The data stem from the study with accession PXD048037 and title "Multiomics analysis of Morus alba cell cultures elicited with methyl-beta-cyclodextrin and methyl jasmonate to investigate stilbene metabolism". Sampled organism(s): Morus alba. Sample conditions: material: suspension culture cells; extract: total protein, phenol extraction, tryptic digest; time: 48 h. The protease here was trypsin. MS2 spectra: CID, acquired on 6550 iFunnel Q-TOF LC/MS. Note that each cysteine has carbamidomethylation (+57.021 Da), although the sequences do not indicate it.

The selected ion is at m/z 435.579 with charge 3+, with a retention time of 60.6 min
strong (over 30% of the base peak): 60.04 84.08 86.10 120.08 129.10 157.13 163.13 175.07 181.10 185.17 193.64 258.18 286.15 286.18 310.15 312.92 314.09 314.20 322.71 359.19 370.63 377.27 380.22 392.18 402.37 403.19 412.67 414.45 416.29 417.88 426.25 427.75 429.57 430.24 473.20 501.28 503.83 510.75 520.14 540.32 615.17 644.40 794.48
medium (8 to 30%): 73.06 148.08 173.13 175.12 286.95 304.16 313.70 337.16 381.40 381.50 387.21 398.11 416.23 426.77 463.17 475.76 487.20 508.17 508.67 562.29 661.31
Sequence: (fo)-FKEIDEVIKR
Chance of being right: 50%
Next best: FK(fo)EIDEVIKR - 35%
Too few site-determining ions to place the modification firmly.
Source protein: aldehyde dehydrogenase (NAD(+)) (L484_014994, W9RMT5)
Interpreted peaks under the best match: [(120.08, "immonium F"), (322.71, "y5^2"), (84.08, "immonium K-NH3"), (86.10, "immonium L/I"), (429.57, "parent-H2O^3"), (501.28, "y8^2"), (416.29, "y3"), (286.15, "b2-H2O"), (314.20, "y5-NH3^2"), (644.40, "y5"), (258.18, "y4^2"), (427.75, "y7-H2O^2"), (286.18, "y2-NH3"), (380.22, "y6^2"), (148.08, "a1"), (313.70, "y5-H2O^2"), (304.16, "b2"), (661.31, "b5"), (487.20, "EIDE internal"), (175.12, "y1")]